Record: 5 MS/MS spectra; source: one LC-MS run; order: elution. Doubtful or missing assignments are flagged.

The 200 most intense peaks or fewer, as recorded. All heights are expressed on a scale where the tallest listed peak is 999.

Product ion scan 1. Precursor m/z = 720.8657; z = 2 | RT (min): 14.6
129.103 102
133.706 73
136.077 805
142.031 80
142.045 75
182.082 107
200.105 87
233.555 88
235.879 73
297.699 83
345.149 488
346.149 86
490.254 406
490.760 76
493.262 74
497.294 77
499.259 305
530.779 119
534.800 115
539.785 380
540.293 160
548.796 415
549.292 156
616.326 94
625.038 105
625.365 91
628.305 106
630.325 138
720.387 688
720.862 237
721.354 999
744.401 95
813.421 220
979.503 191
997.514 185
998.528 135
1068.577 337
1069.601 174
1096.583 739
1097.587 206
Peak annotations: 136.077 is immonium Y; 182.082 is y1; 345.149 is y2; 346.149 is y2 isotope; 490.254 is b10-H2O++; 490.760 is b10-H2O++ isotope; 497.294 is b4; 499.259 is b10++; 539.785 is b11-H2O++; 548.796 is b11++; 549.292 is b11++ isotope; 628.305 is y5; 630.325 is b12++; 720.862 is precursor++; 813.421 is b8; 979.503 is b10-H2O; 997.514 is b10; 1096.583 is b11; 1097.587 is b11 isotope
Shortlist:
* RKPDAGTSPSVYY | 80%
* anything else | 20%

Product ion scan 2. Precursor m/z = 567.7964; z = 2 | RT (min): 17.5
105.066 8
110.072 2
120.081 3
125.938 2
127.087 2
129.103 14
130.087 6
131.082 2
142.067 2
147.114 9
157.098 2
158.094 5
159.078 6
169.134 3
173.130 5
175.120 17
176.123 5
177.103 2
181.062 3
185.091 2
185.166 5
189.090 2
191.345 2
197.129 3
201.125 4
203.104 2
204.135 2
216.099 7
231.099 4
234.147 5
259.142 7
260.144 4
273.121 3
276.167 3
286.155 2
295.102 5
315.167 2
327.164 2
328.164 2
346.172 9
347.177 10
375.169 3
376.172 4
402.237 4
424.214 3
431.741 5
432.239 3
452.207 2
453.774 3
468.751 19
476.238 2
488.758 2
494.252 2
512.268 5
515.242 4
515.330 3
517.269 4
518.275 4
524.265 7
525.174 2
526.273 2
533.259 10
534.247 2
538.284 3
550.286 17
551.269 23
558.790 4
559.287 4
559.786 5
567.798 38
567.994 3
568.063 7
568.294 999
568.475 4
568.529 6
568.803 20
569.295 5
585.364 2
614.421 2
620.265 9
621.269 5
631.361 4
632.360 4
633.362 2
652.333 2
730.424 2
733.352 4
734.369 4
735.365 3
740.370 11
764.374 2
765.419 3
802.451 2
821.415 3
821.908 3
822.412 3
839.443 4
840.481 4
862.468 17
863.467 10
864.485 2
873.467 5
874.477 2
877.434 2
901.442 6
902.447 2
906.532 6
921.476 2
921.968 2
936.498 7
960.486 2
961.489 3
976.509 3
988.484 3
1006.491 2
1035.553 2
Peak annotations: 129.103 is y1-H2O; 130.087 is y1-NH3; 131.082 is a2; 147.114 is y1; 159.078 is b2; 234.147 is y2; 273.121 is b3; 402.237 is y4; 431.741 is y8++; 432.239 is y8++ isotope; 488.758 is y9++; 515.330 is y5; 517.269 is y10++; 558.790 is precursor-H2O++; 559.287 is precursor-H2O++ isotope; 567.798 is precursor++; 620.265 is b6; 621.269 is b6 isotope; 652.333 is y6; 733.352 is b7; 765.419 is y7; 862.468 is y8; 863.467 is y8 isotope; 901.442 is b9; 902.447 is b9 isotope; 960.486 is a10; 961.489 is a10 isotope; 976.509 is y9; 988.484 is b10
Shortlist:
* TGNPIDIPASK with a sodium ion in place of a proton (+21.982 Da); the site is not settled | 90%

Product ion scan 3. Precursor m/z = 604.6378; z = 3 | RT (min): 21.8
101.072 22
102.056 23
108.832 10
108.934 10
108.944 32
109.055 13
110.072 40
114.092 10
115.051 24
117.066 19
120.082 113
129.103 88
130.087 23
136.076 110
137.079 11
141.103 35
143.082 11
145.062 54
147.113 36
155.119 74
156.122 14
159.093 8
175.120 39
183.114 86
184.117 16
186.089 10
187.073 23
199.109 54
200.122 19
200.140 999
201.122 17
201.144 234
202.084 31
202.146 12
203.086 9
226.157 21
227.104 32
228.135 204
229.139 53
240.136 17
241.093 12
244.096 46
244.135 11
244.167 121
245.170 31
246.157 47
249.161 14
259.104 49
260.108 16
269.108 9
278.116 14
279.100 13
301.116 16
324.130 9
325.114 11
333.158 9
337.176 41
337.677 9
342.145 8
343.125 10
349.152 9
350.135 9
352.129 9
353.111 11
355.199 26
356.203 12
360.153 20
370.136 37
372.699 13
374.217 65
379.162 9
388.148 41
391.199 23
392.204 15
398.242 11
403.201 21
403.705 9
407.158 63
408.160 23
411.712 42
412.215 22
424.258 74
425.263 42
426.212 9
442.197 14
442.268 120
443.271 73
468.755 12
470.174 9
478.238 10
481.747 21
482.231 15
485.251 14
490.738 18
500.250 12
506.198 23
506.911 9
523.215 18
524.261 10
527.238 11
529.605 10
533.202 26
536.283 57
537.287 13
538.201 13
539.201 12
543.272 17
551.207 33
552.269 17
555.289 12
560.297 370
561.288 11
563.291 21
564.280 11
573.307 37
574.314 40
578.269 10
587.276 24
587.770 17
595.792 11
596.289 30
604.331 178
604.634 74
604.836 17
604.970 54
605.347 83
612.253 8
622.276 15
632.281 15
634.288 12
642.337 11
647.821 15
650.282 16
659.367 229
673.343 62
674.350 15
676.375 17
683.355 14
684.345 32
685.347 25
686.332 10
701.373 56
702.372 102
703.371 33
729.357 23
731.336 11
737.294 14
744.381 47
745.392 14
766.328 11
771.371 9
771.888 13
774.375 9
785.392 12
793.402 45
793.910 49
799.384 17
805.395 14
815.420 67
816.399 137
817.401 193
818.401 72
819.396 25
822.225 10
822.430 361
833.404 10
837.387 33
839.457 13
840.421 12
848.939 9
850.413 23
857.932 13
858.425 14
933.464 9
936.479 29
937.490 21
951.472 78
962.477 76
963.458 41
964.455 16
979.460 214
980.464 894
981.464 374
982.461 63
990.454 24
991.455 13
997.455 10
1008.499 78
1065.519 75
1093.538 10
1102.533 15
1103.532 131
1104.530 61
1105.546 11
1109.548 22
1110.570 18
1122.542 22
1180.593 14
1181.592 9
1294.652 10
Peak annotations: 101.072 is immonium Q; 102.056 is immonium E; 110.072 is immonium H; 120.082 is immonium F; 129.103 is y1-H2O; 130.087 is y1-NH3; 136.076 is immonium Y; 137.079 is immonium Y isotope; 147.113 is y1; 199.109 is a2; 227.104 is b2; 240.136 is y4++; 333.158 is internal NAF; 337.176 is y6++; 337.677 is y6++ isotope; 349.152 is internal YNA; 355.199 is b3; 356.203 is b3 isotope; 372.699 is y7++; 481.747 is y9++; 500.250 is b4-H2O; 536.283 is y5; 537.287 is y5 isotope; 604.634 is precursor+++; 604.970 is precursor+++ isotope; 647.821 is y12++; 673.343 is y6; 674.350 is y6 isotope; 729.357 is y13++; 744.381 is y7; 793.402 is y14++; 793.910 is y14++ isotope; 815.420 is y8; 833.404 is b15++; 850.413 is b7; 857.932 is y15++; 962.477 is y9; 979.460 is b8-H2O; 980.464 is b8-NH3; 981.464 is b8-NH3 isotope; 982.461 is b8-NH3 2nd isotope; 1109.548 is y10; 1122.542 is b10-NH3; 1180.593 is y11; 1181.592 is y11 isotope; 1294.652 is y12
Shortlist:
* PEKYNAFFAAHGQGFK | 99%
Modified residues: none
Intensity explained: 31%
Residues whose order the peaks leave open: Q13-F15

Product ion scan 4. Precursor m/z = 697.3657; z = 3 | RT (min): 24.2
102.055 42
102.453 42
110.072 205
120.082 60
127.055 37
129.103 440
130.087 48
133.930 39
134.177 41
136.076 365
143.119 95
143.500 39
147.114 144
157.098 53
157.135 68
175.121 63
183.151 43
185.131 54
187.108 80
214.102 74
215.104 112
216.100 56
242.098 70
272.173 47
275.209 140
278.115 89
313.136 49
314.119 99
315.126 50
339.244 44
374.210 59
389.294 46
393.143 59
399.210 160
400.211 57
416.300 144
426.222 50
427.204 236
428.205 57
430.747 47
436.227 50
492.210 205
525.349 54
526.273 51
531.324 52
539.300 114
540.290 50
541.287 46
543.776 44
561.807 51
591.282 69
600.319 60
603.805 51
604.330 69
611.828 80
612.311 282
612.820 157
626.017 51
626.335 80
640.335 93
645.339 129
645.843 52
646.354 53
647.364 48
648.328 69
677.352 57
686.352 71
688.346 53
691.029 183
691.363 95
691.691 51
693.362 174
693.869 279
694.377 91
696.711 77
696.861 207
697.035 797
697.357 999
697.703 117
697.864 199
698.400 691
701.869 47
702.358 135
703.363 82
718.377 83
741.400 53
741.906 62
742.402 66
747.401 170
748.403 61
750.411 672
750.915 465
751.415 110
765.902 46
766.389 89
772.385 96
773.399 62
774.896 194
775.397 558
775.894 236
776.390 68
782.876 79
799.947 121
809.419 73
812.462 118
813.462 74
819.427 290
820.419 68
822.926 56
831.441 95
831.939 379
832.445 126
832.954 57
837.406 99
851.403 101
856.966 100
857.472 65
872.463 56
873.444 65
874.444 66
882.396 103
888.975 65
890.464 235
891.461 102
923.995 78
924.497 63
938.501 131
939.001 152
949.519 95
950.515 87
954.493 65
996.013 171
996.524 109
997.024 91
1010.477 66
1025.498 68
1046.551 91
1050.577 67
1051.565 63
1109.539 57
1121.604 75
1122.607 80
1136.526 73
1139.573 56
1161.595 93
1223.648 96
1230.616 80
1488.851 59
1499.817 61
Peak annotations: 102.055 is immonium E; 129.103 is y1-H2O; 130.087 is y1-NH3; 147.114 is y1; 436.227 is b8++; 543.776 is b10++; 600.319 is b11++; 604.330 is y6; 677.352 is b13-H2O++; 686.352 is b13++; 691.029 is precursor-H2O+++; 691.363 is precursor-H2O+++ isotope; 697.035 is precursor+++; 718.377 is y7; 772.385 is b7; 819.427 is y8; 872.463 is y9-H2O; 873.444 is y9-NH3; 874.444 is y9-NH3 isotope; 890.464 is y9; 891.461 is y9 isotope; 954.493 is b9-H2O
Shortlist:
* TGKNIEEVTNLATNSGEALK as its M+1 isotope | 80%
* TGKNIEEVTN(deam)LATNSGEALK | 10%

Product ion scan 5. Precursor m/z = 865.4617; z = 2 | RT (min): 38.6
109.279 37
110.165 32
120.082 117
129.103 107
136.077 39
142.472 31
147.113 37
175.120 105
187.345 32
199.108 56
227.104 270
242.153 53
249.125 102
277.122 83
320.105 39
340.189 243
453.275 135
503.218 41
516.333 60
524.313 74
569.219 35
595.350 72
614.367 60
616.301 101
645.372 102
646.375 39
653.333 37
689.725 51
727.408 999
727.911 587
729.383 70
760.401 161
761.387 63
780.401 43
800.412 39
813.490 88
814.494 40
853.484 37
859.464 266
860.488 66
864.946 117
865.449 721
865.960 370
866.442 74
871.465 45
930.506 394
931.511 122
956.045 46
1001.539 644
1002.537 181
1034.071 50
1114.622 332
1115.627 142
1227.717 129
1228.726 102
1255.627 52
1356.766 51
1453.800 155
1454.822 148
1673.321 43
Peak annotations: 120.082 is immonium F; 175.120 is y1; 199.108 is internal EP-CO; 227.104 is internal EP; 242.153 is internal AAV; 249.125 is a2; 277.122 is b2; 340.189 is internal PEL; 453.275 is internal PELL; 503.218 is b4; 516.333 is y4; 524.313 is internal PELLA; 595.350 is internal PELLAA; 614.367 is y11++; 616.301 is b5; 645.372 is y5; 646.375 is y5 isotope; 727.408 is y13++; 727.911 is y13++ isotope; 729.383 is b6; 760.401 is y6; 800.412 is b7; 859.464 is y7; 871.465 is b8; 930.506 is y8; 931.511 is y8 isotope; 1001.539 is y9; 1002.537 is y9 isotope; 1114.622 is y10; 1115.627 is y10 isotope; 1227.717 is y11; 1228.726 is y11 isotope; 1356.766 is y12; 1453.800 is y13
Shortlist:
* FEPELLAAVDEVNKR | 99%
Modified residues: none
Intensity explained: 72%
Residues whose order the peaks leave open: F1-E2, V12-K14

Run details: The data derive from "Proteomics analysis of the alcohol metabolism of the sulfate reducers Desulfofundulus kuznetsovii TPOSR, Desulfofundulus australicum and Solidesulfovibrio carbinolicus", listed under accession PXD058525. Label-free proteomics of sulfate-reducing bacteria grown on different alcohols as electron donors, with lactate as a non-alcohol control, to identify the alcohol dehydrogenases and aldehyde oxidoreductases used. Desulfofundulus kuznetsovii TPOSR was grown on methanol, ethanol, propanediols, butanol, pentanol and heptanol, with and without cobalt and vitamin B12. Desulfofundulus australicum and Solidesulfovibrio carbinolicus were grown on methanol, ethanol and lactate, in biological triplicates. Recorded for this sample: material: cells; genotype: wild type; treatment: electron donor: ethanol; dose: 20 mM; medium: sulfate basal medium with cobalt and vitamin B12; time: mid-exponential phase. Proteolysis: trypsin. Instrument: Orbitrap Exploris 480; fragmentation: HCD.